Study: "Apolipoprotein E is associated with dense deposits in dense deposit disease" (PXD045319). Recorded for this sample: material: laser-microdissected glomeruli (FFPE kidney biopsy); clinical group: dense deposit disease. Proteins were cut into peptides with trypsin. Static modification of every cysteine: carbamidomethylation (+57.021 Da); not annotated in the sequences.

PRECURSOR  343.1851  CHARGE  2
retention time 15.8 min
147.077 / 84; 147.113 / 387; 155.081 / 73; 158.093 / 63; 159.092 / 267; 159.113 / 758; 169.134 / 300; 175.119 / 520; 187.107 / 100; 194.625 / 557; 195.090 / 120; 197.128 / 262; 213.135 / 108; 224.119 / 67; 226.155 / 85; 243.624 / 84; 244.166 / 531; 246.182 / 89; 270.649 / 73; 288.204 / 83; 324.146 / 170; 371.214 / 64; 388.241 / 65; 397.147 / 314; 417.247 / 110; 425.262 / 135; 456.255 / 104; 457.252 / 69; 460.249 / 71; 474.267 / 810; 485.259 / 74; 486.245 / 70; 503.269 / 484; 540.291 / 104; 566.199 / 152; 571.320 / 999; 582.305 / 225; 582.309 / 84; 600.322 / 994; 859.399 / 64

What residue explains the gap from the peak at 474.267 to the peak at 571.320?
Taking the difference yields 97.053, in agreement with proline (P), residue mass 97.053.

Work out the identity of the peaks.
175.12 y_1
288.20 y_2
474.27 y_4
571.32 y_5
158.09 y_1-NH3
456.26 y_4-H2O

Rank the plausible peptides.
GGPDALR
Est. probability: 95%

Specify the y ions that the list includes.
y1, y2, y4 and y5.

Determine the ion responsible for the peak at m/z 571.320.
m/z 571.320 is due to y_5, that is, the last 5 residues (PDALR), charge 1+.

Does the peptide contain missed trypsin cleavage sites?
There are none.